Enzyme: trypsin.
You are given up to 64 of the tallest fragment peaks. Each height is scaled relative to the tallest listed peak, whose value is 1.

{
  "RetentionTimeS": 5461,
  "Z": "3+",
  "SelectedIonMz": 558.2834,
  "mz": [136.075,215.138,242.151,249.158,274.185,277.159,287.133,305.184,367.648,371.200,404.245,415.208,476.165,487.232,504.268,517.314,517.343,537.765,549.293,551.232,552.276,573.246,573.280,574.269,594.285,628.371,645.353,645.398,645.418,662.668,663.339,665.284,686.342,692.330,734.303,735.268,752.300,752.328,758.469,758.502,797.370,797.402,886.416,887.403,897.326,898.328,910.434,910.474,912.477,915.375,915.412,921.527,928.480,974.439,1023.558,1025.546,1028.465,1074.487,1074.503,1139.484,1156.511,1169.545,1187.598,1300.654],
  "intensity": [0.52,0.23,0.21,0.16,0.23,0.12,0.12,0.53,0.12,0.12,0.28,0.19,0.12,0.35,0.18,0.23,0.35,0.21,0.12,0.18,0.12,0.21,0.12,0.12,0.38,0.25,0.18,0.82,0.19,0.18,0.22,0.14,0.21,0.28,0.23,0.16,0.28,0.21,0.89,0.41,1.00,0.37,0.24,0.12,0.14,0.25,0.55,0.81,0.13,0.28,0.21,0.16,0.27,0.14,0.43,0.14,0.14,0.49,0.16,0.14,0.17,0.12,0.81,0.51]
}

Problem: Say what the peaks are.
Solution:
* 305.184 = y3 +SAK
* 404.245 = y4 +V
* 517.343 = y5 +I
* 645.398 = y6 +Q
* 758.469 = y7 +L
* 921.527 = y8 +Y
* 277.159 = b2 +LY
* 551.232 = b4 +NC(+57.02)
* 665.284 = b5 +N
* 752.300 = b6 +S
* 915.375 = b7 +Y
* 1028.465 = b8 +L
* 1156.511 = b9 +Q
* 628.371 = y6-NH3
* 734.303 = b6-H2O
* 735.268 = b6-NH3
* 898.328 = b7-NH3
* 1139.484 = b9-NH3
* 249.158 = a2
* 552.276 = prec-H2O+++
* 136.075 = imm(Y)

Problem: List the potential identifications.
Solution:
* LYNC(+57.02)NSYLQIVSAK: almost certain, 99%

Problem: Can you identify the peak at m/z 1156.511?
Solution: m/z 1156.511 is identified as b9, representing the first 9 residues (LYNCNSYLQ), charge 1+.